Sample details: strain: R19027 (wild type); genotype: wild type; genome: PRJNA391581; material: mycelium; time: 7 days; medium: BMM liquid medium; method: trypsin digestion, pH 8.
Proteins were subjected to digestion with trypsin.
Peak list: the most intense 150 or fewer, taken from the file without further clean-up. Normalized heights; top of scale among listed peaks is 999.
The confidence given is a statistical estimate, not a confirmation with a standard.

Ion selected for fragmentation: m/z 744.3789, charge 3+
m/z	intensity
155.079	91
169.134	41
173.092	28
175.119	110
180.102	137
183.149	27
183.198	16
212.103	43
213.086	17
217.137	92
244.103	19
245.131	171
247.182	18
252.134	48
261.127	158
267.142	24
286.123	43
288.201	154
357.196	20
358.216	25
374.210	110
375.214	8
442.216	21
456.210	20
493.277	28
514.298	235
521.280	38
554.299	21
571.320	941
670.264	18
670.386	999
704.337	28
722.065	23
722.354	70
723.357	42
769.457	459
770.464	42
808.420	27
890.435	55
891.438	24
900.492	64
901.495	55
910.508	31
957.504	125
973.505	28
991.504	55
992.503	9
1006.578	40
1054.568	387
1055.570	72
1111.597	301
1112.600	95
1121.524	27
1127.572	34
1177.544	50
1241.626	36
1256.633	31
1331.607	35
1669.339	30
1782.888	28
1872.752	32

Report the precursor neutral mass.
2230.115 Da, obtained as 3 × (m/z − 1.00728).

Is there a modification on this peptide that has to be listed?
Yes. To be listed: oxidation on M2.

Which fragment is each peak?
y1 +R at 175.12; y2 +L at 288.20; y4 +PE at 514.30; y5 +G at 571.32; y6 +V at 670.39; y7 +V at 769.46; y8 +M at 900.49; y9 +G at 957.50; y10 +P at 1054.57; y11 +G at 1111.60; b2 +IM(+15.99) at 261.13; b3 +L at 374.21; b4 +F at 521.28; b7 +SGG at 722.35; b9 +PA at 890.44; b10 +T at 991.50; b12 +EG at 1177.54; b14 +PG at 1331.61; y5-NH3 at 554.30; b7-H2O at 704.34; internal AT at 173.09; internal GGP at 212.10; internal PGM at 286.12; internal PATEG at 456.21; b3 M+1 at 375.21; b7 M+1 at 723.36; y7 M+1 at 770.46; b9 M+1 at 891.44; y8 M+1 at 901.50; b10 M+1 at 992.50; y10 M+1 at 1055.57; y11 M+1 at 1112.60

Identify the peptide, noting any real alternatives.
IM(+15.99)LFSGGPATEGPGMVVGPELR (secure)